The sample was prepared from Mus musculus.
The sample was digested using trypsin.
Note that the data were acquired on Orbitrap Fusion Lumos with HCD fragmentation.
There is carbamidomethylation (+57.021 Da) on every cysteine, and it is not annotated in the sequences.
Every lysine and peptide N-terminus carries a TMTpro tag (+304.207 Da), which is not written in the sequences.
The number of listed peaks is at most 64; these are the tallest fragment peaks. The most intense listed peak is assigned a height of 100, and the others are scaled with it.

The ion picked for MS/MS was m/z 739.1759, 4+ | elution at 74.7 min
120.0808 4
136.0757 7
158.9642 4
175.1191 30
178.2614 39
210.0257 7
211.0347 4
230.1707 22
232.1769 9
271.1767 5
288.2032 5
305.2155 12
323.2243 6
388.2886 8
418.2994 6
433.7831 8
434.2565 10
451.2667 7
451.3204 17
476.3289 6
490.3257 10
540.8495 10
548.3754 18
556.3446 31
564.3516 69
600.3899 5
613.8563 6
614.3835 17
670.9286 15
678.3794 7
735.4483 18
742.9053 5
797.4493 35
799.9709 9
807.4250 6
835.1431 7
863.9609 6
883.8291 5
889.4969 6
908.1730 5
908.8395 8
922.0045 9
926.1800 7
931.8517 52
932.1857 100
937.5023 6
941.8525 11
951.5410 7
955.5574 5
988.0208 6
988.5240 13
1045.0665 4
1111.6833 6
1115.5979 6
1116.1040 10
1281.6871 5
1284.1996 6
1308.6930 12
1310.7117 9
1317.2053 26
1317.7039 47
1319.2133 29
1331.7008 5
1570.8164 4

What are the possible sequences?
- EKLTFLEEEDKDLYIR, 0.99

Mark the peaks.
564.3516 = y4 | 797.4493 = b12^3+ | 556.3446 = y6^2+ | 175.1191 = y1 | 735.4483 = b7^2+ | 614.3835 = b5^2+ | 670.9286 = b6^2+ | 988.5240 = y13^2+ M+1 | 305.2155 = whole tag | 490.3257 = b3^2+ | 540.8495 = b4^2+ | 434.2565 = b1 | 799.9709 = b8^2+ | 922.0045 = b10^2+ | 433.7831 = b2^2+ | 451.2667 = y3 | 136.0757 = immonium Y | 678.3794 = y8^2+ | 835.1431 = b13^3+ | 863.9609 = y11^2+ | 988.0208 = y13^2+ | 889.4969 = b14^3+ | 613.8563 = y7^2+ | 807.4250 = y10^2+ | 937.5023 = y12^2+ | 1111.6833 = y6 | 288.2032 = y2 | 742.9053 = y9^2+ | 271.1767 = y2-NH3 | 120.0808 = immonium F